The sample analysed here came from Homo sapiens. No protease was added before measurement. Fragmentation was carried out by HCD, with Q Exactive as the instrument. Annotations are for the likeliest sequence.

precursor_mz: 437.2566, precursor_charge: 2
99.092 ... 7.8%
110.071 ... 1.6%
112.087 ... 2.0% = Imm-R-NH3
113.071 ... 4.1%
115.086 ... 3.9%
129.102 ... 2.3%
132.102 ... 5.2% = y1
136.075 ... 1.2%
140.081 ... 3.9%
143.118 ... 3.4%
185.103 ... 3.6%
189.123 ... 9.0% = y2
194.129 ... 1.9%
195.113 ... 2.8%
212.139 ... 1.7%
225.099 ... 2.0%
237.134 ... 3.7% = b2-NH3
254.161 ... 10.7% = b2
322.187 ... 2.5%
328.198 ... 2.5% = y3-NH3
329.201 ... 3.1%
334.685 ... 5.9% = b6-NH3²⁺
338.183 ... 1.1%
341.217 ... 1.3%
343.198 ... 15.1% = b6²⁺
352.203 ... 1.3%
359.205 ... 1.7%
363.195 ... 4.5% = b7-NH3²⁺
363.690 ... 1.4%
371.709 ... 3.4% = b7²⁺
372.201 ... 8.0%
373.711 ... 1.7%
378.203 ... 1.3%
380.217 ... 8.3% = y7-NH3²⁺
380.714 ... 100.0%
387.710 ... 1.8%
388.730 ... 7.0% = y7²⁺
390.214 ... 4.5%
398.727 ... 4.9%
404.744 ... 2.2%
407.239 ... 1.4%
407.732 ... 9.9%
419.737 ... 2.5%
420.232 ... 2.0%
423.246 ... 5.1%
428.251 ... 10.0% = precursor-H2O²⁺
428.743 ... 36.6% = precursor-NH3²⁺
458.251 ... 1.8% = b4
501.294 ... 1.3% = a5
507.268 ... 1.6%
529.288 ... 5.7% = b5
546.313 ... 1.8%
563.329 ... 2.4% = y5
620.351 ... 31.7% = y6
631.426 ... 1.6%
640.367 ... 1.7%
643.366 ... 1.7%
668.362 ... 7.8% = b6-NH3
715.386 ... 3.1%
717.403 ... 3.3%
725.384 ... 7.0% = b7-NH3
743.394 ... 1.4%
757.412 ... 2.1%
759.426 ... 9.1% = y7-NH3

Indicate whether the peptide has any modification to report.
No reportable modification.

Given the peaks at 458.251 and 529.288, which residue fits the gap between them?
The two peaks differ by 71.037; this matches alanine (A), residue mass 71.037.

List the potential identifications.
{"PRGFARGL": "confident"}

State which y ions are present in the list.
y1, y2, y5, y6 and y7.

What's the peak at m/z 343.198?
The ion observed at m/z 343.198 is b6²⁺. It represents the first 6 residues (PRGFAR), charge 2+.